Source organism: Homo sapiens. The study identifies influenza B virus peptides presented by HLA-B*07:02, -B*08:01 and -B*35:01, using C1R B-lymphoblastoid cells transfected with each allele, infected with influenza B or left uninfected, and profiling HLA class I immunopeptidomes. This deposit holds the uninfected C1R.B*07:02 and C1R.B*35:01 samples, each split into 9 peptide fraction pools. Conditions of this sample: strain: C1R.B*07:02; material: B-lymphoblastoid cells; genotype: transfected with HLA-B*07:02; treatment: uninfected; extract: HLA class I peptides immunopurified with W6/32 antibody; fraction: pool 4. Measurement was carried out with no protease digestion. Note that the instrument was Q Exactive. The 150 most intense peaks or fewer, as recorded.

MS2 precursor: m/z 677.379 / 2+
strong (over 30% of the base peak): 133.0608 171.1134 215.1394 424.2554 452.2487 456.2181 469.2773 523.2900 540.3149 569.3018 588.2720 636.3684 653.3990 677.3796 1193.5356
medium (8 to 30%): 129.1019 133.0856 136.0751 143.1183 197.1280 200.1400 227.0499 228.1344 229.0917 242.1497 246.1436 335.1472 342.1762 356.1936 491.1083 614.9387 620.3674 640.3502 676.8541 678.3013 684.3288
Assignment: GLANIAILNNNLN (prob. 99%)
PTMs: none
Intensity explained: 58%
Cleavages seen: 9 of 12
Source protein: HLA class II histocompatibility antigen, DP alpha 1 chain (HLA-DPA1, P20036)
Species: Homo sapiens
Observed mass: 1352.743 Da
Residues whose order the peaks leave open: G1-L2
Fragment matches: prec^2+ 677.3796 | y1 133.0608 | b6-NH3 523.2900 | b7-NH3 636.3684 | y4-H2O 456.2181 | b2 171.1134 | b7 653.3990 | b5-NH3 452.2487 | y5 588.2720 | b6 540.3149 | b5 469.2773 | y6-NH3 684.3288 | b4 356.1936 | y2-H2O 228.1344 | y3-H2O 342.1762 | y2 246.1436 | b3 242.1497 | internal NN 229.0917 | a2 143.1183